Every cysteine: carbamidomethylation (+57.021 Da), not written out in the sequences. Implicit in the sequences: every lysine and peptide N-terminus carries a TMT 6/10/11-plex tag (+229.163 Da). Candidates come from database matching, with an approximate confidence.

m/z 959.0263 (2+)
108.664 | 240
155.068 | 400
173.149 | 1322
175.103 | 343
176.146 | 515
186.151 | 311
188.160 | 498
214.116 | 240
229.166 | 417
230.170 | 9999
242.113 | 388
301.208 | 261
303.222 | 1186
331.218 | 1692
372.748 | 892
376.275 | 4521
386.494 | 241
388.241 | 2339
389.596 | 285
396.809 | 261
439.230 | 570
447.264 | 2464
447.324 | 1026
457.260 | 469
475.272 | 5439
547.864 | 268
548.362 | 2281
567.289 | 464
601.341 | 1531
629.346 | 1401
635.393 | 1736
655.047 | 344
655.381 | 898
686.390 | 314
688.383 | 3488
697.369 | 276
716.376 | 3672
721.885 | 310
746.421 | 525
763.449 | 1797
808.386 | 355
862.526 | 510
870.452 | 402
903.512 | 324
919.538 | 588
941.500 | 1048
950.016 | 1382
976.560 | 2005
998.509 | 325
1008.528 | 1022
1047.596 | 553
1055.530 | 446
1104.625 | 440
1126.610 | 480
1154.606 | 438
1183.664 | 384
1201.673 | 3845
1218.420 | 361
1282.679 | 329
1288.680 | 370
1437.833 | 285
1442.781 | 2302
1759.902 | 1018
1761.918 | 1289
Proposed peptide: TGSPGSPGAGGVQSTAK
Chance of being right: 0.99
Modifications: only the fixed ones
Monoisotopic mass: 1916.0369 Da
Precursor mass error: +0.6 ppm
Bond coverage: 14 of 16
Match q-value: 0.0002
From protein: Cytoplasmic dynein 1 light intermediate chain 2 (DYNC1LI2, O43237)
Measured neutral mass: 1916.038 Da
Fragment matches:
108.664 | 240 unknown
155.068 | 400 unknown
173.149 | 1322 unknown
175.103 | 343 unknown
176.146 | 515 unknown
186.151 | 311 unknown
188.160 | 498 unknown
214.116 | 240 unknown
229.166 | 417 unknown
230.170 | 9999 cleaved tag
242.113 | 388 int(GSP)
301.208 | 261 unknown
303.222 | 1186 a1
331.218 | 1692 b1
372.748 | 892 unknown
376.275 | 4521 y1
386.494 | 241 unknown
388.241 | 2339 b2
389.596 | 285 unknown
396.809 | 261 unknown
439.230 | 570 int(PGAGGV)
447.264 | 2464 unknown
447.324 | 1026 unknown
457.260 | 469 b3-18
475.272 | 5439 b3
547.864 | 268 unknown
548.362 | 2281 y3
567.289 | 464 unknown
601.341 | 1531 y11^2
629.346 | 1401 b5
635.393 | 1736 y4
655.047 | 344 unknown
655.381 | 898 unknown
686.390 | 314 unknown
688.383 | 3488 a6
697.369 | 276 unknown
716.376 | 3672 b6
721.885 | 310 y14^2
746.421 | 525 y5-17
763.449 | 1797 y5
808.386 | 355 unknown
862.526 | 510 y6
870.452 | 402 b8
903.512 | 324 unknown
919.538 | 588 y7
941.500 | 1048 b9
950.016 | 1382 parent-18^2
976.560 | 2005 y8
998.509 | 325 b10
1008.528 | 1022 unknown
1047.596 | 553 y9
1055.530 | 446 b11
1104.625 | 440 y10
1126.610 | 480 a12
1154.606 | 438 b12
1183.664 | 384 y11-18
1201.673 | 3845 y11
1218.420 | 361 unknown
1282.679 | 329 unknown
1288.680 | 370 unknown
1437.833 | 285 unknown
1442.781 | 2302 y14
1759.902 | 1018 unknown
1761.918 | 1289 unknown

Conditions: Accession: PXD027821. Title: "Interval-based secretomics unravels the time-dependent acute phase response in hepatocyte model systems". Sample: Homo sapiens. The sample was digested using trypsin. Acquired on Q Exactive.